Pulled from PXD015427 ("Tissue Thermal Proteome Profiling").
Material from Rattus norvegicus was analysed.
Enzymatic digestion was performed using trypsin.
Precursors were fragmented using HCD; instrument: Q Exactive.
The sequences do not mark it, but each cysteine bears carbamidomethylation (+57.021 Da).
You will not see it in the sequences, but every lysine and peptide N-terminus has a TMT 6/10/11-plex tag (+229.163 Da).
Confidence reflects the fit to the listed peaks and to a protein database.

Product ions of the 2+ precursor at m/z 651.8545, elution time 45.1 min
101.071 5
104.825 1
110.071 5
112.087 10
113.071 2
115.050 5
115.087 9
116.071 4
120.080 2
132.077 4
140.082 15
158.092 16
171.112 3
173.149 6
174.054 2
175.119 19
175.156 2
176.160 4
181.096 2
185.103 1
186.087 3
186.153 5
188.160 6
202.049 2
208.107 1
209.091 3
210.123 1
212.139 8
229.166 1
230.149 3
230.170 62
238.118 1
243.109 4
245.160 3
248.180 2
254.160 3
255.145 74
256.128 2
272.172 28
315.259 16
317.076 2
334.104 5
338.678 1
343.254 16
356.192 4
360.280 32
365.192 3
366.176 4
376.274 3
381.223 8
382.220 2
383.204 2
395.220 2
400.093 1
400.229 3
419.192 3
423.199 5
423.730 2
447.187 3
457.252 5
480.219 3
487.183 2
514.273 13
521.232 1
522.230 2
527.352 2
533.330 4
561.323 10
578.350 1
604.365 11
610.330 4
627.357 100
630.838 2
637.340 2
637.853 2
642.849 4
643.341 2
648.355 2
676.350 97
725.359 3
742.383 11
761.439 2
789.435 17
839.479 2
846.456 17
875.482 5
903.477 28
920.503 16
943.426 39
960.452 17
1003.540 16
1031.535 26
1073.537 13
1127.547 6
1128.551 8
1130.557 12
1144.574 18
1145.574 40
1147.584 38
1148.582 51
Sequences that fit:
- IW(diox)DIGGQPR	weak, 45%
- LW(diox)DIGGQPR	weak, 45%
Mass alone cannot separate the I and L versions.
Labelled peaks, taking the likeliest candidate: {"101.071": "Imm-Q", "112.087": "Imm-R-17", "115.050": "GG internal", "158.092": "y1-17", "171.112": "IG internal", "175.119": "y1", "186.087": "GQ internal", "230.170": "whole tag", "243.109": "GGQ internal", "254.160": "y2-18", "255.145": "y2-17", "272.172": "y2", "315.259": "a1", "334.104": "W(diox)D internal", "343.254": "b1", "356.192": "IGGQ internal", "382.220": "y3-18", "383.204": "y3-17", "400.229": "y3", "447.187": "W(diox)DI internal", "457.252": "y4", "514.273": "y5", "533.330": "a2", "561.323": "b2", "610.330": "y6-17", "627.357": "y6", "642.849": "parent-18(2+)", "643.341": "parent-17(2+)", "648.355": "a3", "676.350": "b3", "725.359": "y7-17", "742.383": "y7", "761.439": "a4", "789.435": "b4", "846.456": "b5", "875.482": "a6", "903.477": "b6", "943.426": "y8-17", "960.452": "y8", "1003.540": "a7", "1031.535": "b7"}